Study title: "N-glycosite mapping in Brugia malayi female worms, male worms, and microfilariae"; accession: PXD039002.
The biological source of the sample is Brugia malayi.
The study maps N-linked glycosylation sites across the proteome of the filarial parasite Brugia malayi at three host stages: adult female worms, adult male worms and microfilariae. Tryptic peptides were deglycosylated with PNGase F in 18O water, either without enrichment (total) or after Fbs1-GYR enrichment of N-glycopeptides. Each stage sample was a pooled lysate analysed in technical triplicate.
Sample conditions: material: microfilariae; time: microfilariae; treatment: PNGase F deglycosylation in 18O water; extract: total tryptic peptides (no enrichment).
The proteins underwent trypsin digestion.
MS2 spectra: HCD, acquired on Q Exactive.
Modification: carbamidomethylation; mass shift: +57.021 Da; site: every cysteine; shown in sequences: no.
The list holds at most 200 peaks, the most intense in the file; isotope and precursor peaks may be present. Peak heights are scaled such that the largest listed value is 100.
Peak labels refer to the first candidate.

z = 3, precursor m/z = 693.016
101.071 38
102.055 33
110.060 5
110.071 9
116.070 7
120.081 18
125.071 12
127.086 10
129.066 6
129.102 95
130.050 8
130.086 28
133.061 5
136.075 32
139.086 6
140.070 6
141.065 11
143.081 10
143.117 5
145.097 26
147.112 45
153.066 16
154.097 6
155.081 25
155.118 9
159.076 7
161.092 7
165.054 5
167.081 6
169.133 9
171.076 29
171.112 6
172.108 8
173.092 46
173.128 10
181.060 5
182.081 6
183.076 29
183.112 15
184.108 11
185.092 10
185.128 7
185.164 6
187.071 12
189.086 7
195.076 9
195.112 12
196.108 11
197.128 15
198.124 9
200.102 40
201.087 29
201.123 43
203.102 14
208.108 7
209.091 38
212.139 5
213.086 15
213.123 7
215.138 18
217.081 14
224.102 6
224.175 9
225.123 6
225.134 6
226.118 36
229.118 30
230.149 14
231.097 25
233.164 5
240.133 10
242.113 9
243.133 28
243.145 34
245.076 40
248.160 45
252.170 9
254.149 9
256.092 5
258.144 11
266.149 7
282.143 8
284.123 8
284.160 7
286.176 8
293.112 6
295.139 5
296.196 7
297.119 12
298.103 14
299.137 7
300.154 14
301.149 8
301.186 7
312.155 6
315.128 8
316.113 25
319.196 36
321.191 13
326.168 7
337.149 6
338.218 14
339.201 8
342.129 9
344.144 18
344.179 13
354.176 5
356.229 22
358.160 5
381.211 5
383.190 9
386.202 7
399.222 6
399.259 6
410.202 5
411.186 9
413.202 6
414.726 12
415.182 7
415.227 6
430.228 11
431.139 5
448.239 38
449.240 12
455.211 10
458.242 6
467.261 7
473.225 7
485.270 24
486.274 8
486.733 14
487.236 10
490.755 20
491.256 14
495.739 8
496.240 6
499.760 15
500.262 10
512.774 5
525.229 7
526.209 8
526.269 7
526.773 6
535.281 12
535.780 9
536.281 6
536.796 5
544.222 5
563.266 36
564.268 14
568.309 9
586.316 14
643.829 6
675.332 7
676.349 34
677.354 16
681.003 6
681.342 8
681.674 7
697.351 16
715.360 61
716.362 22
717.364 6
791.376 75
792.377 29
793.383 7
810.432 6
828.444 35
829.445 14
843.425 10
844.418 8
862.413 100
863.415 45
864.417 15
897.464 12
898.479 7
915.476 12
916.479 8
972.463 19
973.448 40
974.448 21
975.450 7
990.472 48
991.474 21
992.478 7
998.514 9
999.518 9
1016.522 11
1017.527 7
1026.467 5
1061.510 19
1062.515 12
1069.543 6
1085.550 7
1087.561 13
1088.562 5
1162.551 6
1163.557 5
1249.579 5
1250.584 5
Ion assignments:
862.413  y8+
129.102  y1-H2O+
791.376  y7+
715.360  b6+
990.472  y9+
173.092  internal-TA
863.415  y8+ M+1
147.112  y1+
248.160  y2+
201.123  internal-LS
973.448  y9-NH3+
200.102  internal-AQ
245.076  internal-DE
448.239  y4+
101.071  imm(Q)
563.266  y5+
226.118  b2-NH3+
319.196  y3+
828.444  b7+
676.349  y6+
243.145  b2+
102.055  imm(E)
229.118  internal-DL
792.377  y7+ M+1
183.076  internal-EA-H2O
171.076  internal-ST-H2O
201.087  internal-EA
130.086  y1-NH3+
243.133  internal-LE
145.097  internal-TA-CO
316.113  internal-DEA
155.081  internal-TA-H2O
231.097  internal-ET
485.270  b4+
716.362  b6+ M+1
356.229  b3+
974.448  y9-NH3+ M+1
991.474  y9+ M+1
1061.510  y10+
972.463  y9-H2O+
215.138  internal-LE-CO
344.144  internal-DLD
677.354  y6+ M+1
697.351  b6-H2O+
213.086  internal-ET-H2O
499.760  b9-H2O++
183.112  internal-LS-H2O
864.417  y8+ M+2
203.102  internal-ET-CO
338.218  b3-H2O+
486.733  y9-H2O++
829.445  b7+ M+1
298.103  internal-DEA-H2O
230.149  y2-H2O+
564.268  y5+ M+1
586.316  b5+
217.081  internal-DE-CO
300.154  internal-ADL
344.179  internal-LET
1087.561  b10+
915.476  b8+
449.240  y4+ M+1
897.464  b8-H2O+
187.071  internal-AD
535.281  b10-H2O++
1062.515  y10+ M+1
414.726  b7++
1016.522  b9+
430.228  y4-H2O+
500.262  b9-H2O++ M+1
487.236  y9-H2O++ M+1
173.128  internal-LS-CO
568.309  b5-H2O+
535.780  b10-H2O++ M+1
999.518  b9-H2O+ M+1
998.514  b9-H2O+
301.149  internal-TAQ
495.739  y9++
172.108  internal-AQ-CO
916.479  b8+ M+1
315.128  internal-QAD
486.274  b4+ M+1
339.201  b3-NH3+
415.182  internal-ADLD
159.076  internal-AD-CO
116.070  y2-NH3++
793.383  y7+ M+2
473.225  internal-LETE
975.450  y9-NH3+ M+2
326.168  internal-LET-H2O
161.092  internal-ST-CO
992.478  y9+ M+2
467.261  b4-H2O+
301.186  y3-H2O+
189.086  internal-ST
1017.527  b9+ M+1
225.123  internal-LE-H2O
415.227  b7++ M+1
225.134  b2-H2O+
536.281  b10-H2O++ M+2
458.242  b8++
1162.551  y11+
496.240  y9++ M+1
810.432  b7-H2O+
1069.543  b10-H2O+
717.364  b6+ M+2
643.829  b12++
1249.579  y12+
1163.557  y11+ M+1
1250.584  y12+ M+1
358.160  internal-LDE
1088.562  b10+ M+1
Likeliest peptide: NKLETELSTAQADLDEATK
Certainty: 99%
Mods: none
Chemical formula: C86H145N23O36
Theoretical neutral mass: 2076.0223 Da
Share of listed intensity explained: 74%
Precursor neutral mass: 2076.026 Da